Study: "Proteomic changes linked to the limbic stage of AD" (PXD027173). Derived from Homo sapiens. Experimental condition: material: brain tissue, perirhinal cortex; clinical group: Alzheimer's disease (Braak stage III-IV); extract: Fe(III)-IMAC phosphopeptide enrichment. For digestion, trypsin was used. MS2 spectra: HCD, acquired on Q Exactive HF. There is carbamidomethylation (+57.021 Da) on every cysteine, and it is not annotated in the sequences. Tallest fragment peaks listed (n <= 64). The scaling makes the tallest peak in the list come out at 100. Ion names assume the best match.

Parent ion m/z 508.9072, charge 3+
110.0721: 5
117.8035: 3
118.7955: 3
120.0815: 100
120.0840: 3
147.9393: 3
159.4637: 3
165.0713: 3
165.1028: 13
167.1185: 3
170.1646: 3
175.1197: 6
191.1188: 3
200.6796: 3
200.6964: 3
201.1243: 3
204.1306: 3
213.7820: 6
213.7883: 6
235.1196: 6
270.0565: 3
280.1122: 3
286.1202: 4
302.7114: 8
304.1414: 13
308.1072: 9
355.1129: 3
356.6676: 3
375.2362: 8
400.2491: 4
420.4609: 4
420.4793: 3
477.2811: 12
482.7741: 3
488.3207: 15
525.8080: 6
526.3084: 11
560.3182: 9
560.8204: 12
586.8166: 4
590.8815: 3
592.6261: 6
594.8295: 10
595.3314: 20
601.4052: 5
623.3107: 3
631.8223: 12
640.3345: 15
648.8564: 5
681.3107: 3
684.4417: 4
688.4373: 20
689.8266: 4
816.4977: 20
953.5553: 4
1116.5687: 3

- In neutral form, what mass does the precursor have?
  Evaluating 3 × (m/z − 1.00728) gives 1523.700 Da.

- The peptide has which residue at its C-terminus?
  Arginine, written R.

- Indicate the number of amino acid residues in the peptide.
  Its length is 12 residues.

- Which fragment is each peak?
  immonium H = 110.07 | immonium F = 120.08 | y1 = 175.12 | internal SL = 201.12 | internal PH = 235.12 | a2 = 280.11 | b2 = 308.11 | b5^2 = 355.11 | y3 = 375.24 | y8^2 = 477.28 | y4 = 488.32 | y9^2 = 525.81 | y10-H3PO4^2 = 560.32 | y10-H3PO4^2+i = 560.82 | y5 = 601.41 | y11-H3PO4^2 = 640.33 | y6 = 688.44 | y7 = 816.50 | y8 = 953.56

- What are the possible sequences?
  FCS[Phospho]PHQSLLSIR, high, 99%